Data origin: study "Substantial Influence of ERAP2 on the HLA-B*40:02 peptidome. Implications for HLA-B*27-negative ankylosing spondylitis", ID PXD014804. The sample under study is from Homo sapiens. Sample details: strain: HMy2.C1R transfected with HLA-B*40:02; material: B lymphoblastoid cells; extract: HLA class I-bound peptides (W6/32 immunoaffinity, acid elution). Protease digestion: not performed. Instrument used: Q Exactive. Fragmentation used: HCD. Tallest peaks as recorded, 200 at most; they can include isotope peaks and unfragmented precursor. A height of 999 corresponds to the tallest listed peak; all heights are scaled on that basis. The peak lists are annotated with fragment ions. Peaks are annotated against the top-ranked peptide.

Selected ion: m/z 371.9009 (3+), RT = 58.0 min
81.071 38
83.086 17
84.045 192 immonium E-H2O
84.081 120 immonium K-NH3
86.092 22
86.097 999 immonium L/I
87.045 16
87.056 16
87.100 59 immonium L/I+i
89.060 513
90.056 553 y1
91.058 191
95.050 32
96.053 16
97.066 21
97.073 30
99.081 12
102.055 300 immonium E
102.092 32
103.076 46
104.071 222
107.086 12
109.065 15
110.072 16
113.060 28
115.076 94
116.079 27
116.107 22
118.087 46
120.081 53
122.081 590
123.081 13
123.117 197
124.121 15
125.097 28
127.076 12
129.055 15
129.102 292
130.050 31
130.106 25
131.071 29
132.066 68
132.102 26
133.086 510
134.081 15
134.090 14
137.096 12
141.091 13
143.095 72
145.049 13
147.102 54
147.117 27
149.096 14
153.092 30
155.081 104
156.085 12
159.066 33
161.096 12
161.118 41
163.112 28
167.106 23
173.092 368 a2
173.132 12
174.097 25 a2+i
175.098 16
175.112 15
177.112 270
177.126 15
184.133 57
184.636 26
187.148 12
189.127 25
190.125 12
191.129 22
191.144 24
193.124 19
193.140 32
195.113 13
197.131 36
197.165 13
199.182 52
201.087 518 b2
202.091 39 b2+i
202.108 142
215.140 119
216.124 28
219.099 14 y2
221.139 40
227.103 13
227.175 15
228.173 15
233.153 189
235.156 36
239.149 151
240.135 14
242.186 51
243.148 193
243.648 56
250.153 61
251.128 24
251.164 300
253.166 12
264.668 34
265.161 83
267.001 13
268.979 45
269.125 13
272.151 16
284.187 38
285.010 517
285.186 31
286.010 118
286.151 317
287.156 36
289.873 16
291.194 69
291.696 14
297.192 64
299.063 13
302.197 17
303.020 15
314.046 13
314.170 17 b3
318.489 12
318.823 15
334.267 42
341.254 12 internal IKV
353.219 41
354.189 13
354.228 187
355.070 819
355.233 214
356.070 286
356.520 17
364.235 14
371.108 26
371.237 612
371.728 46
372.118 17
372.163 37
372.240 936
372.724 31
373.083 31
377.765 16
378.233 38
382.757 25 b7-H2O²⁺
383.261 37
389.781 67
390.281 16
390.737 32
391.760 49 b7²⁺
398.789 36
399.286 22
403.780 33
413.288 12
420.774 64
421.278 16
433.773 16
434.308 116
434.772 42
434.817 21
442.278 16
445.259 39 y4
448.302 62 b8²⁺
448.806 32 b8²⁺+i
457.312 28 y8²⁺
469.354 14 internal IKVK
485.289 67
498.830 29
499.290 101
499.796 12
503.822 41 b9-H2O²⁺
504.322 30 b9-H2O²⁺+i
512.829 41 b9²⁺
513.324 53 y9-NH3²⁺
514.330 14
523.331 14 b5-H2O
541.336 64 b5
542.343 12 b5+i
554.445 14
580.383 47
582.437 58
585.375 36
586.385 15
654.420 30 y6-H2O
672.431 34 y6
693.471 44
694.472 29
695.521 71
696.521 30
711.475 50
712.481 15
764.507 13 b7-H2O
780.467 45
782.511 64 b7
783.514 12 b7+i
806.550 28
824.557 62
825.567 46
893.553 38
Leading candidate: AEIKVKLIEA - very strong
Modifications: none | Elemental formula: C51H92N12O15 | Monoisotopic mass: 1112.6805 Da | Matched intensity: 24% | Backbone bonds with an ion: 8 of 9 | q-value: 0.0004 | Neutral mass: 1112.681 Da | Order not shown by the fragments: A1-E2